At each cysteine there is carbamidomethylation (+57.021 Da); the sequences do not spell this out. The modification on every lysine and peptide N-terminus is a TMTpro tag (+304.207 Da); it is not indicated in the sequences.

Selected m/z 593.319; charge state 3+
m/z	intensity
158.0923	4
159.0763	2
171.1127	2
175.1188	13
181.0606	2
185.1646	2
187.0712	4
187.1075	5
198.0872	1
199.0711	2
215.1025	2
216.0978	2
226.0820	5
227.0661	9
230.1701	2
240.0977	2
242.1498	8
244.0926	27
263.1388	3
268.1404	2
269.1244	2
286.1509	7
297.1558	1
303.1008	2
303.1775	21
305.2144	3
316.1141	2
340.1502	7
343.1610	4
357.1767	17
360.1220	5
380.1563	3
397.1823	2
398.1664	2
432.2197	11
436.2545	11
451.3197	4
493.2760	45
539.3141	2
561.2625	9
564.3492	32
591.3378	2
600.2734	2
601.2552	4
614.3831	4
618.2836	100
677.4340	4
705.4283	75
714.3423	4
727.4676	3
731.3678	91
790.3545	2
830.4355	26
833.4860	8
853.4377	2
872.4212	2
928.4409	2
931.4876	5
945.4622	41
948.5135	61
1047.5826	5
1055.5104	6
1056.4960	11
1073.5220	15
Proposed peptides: {"MGVIQDVLGEEQR": "99%"}
Molecular formula: C69[13C]7H129N19[15N]2O25S
Theoretical neutral mass: 1776.9365 Da
Bond coverage: 11 of 12
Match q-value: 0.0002
Order not fixed by the main ion series: V3-I4
Ion assignments: y1-NH3+ at 158.09, GE-CO internal at 159.08, LG internal at 171.11, y1+ at 175.12, GE internal at 187.07, DV-CO internal at 187.11, DV internal at 215.10, QD-CO internal at 216.10, IQ internal at 242.15, QD internal at 244.09, y2-NH3+ at 286.15, y2+ at 303.18, whole tag at 305.21, GEE internal at 316.11, QDV internal at 343.16, IQD internal at 357.18, y3+ at 432.22, b1+ at 436.25, b2+ at 493.28, y4+ at 561.26, a3+ at 564.35, y5-H2O+ at 600.27, y5-NH3+ at 601.26, y5+ at 618.28, a4+ at 677.43, b4+ at 705.43, y6-NH3+ at 714.34, y6+ at 731.37, y7+ at 830.44, b5+ at 833.49, y8-NH3+ at 928.44, b6-NH3+ at 931.49, y8+ at 945.46, b6+ at 948.51, b7+ at 1047.58, y9-H2O+ at 1055.51, y9-NH3+ at 1056.50, y9+ at 1073.52

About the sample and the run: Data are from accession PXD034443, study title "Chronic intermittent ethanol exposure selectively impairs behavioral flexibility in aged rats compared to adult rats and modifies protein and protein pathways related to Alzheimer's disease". The origin of the sample is Rattus norvegicus. Young adult (8 weeks) and aged (70 weeks) rats received ethanol or water by gavage every other day ten times, then were tested for spatial memory and behavioral flexibility. Hippocampal proteomes and phosphoproteomes were compared between ethanol- and water-treated rats within each age group using TMTpro multiplexing, with one plex per age group fractionated into many runs. Conditions of this sample: material: hippocampus; time: young adult (8 weeks old at start); tmt mix: ethanol gavage and water gavage rats; fraction: 23. The proteins underwent trypsin digestion. Measured on Q Exactive HF.